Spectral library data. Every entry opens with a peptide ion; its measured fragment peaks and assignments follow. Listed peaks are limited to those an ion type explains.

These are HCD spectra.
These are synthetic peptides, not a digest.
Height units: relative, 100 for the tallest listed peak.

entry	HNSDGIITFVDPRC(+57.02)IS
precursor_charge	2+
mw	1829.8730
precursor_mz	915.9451
picco 110.0705: 7 [imm. H]
picco 120.0802: 4 [imm. F]
picco 252.1085: 12 [b2]
picco 454.1658: 5 [b4]
picco 624.2770: 10 [b6]
picco 632.3182: 100 [y5]
picco 737.3536: 12 [b7]
picco 747.3436: 4 [y6]
picco 838.3890: 4 [b8]
picco 863.4202: 3 [b15++]
picco 906.9313: 24 [parent-H2O++]
picco 985.4675: 4 [b9]
picco 1084.5470: 6 [b10]
picco 1094.5404: 10 [y9]
picco 1181.5521: 3 [b11-H2O]
picco 1182.5566: 5 [b11-NH3]
picco 1199.5709: 48 [b11]
picco 1207.6273: 7 [y10]
picco 1377.7118: 4 [y12]
picco 1579.7959: 5 [y14]
//
ID confidence: very strong, 99%

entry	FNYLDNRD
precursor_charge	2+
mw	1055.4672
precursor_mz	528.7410
picco 120.0809: 100 [imm. F]
picco 136.0759: 23 [imm. Y]
picco 234.1237: 9 [a2]
picco 245.0920: 21 [b2-NH3]
picco 249.1596: 11 [internal YL-CO]
picco 262.1186: 43 [b2]
picco 271.1509: 5 [internal NR]
picco 273.1190: 4 [y2-NH3]
picco 277.1545: 6 [internal YL]
picco 290.1442: 3 [y2]
picco 386.1764: 3 [y3-H2O]
picco 387.1620: 8 [y3-NH3]
picco 404.1887: 78 [y3]
picco 425.1821: 4 [b3]
picco 462.2266: 3 [b7++]
picco 502.1906: 4 [y4-NH3]
picco 519.2157: 46 [y4]
picco 632.2999: 36 [y5]
picco 778.3425: 3 [y6-NH3]
picco 795.3633: 43 [y6]
picco 892.3768: 8 [y7-NH3]
picco 909.4061: 12 [y7]
//
ID confidence: very strong, 99%

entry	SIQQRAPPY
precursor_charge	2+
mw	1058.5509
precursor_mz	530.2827
picco 141.1024: 2 [internal AP-CO]
picco 169.0977: 3 [internal AP]
picco 173.1285: 100 [a2]
picco 195.1127: 2 [internal PP]
picco 201.1234: 21 [b2]
picco 257.1237: 3 [internal QQ]
picco 279.1338: 41 [y2]
picco 307.1745: 6 [b5++]
picco 329.1819: 6 [b3]
picco 333.6882: 2 [b6-H2O++]
picco 342.6931: 10 [b6++]
picco 376.1864: 83 [y3]
picco 382.2134: 3 [b7-H2O++]
picco 382.7070: 4 [b7-NH3++]
picco 391.2209: 11 [b7++]
picco 413.2264: 4 [internal QQR]
picco 430.2236: 9 [y7++]
picco 439.7483: 6 [b8++]
picco 447.2235: 4 [y4]
picco 484.2642: 12 [internal QQRA]
picco 585.3471: 2 [a5]
picco 603.3243: 16 [y5]
picco 613.3412: 33 [b5]
picco 656.3840: 23 [a6]
picco 667.3549: 4 [b6-NH3]
picco 684.3787: 66 [b6]
picco 714.3574: 4 [y6-NH3]
picco 731.3837: 39 [y6]
picco 781.4337: 8 [b7]
picco 842.4182: 16 [y7-NH3]
picco 859.4422: 85 [y7]
//
ID confidence: very strong, 99%

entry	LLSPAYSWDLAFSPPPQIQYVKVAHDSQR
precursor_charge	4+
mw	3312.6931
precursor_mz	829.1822
picco 120.0809: 22 [imm. F]
picco 136.0757: 4 [imm. Y]
picco 175.1185: 3 [y1]
picco 199.1806: 15 [a2]
picco 201.1226: 3 [internal LS]
picco 227.1755: 16 [b2]
picco 235.1072: 3 [internal AY]
picco 314.2077: 11 [b3]
picco 389.1444: 3 [internal SWD]
picco 390.2088: 3 [y3]
picco 556.9653: 3 [y14+++]
picco 589.3155: 6 [y15+++]
picco 589.6509: 7 [y15+++ isotope]
picco 621.6674: 58 [y16+++]
picco 622.0016: 75 [y16+++ isotope]
picco 645.3625: 8 [b6]
picco 650.6783: 12 [y17+++]
picco 720.3012: 3 [internal PAYSWD]
picco 732.3945: 3 [b7]
picco 812.4053: 3 [y7]
picco 824.9235: 3 [parent-NH3++++]
picco 834.9460: 9 [y14++]
picco 883.4725: 30 [y15++]
picco 918.4788: 3 [b8]
picco 931.9976: 100 [y16++]
picco 975.5140: 37 [y17++]
picco 1000.8415: 4 [y26+++]
picco 1001.1747: 11 [y26+++ isotope]
picco 1029.8492: 8 [y27+++]
picco 1033.4976: 10 [b9]
picco 1049.0470: 22 [y18++]
picco 1084.5671: 10 [y19++]
picco 1146.5851: 5 [b10]
picco 1199.6101: 4 [b11-H2O]
picco 1217.6184: 12 [b11]
//
ID confidence: very strong, 99%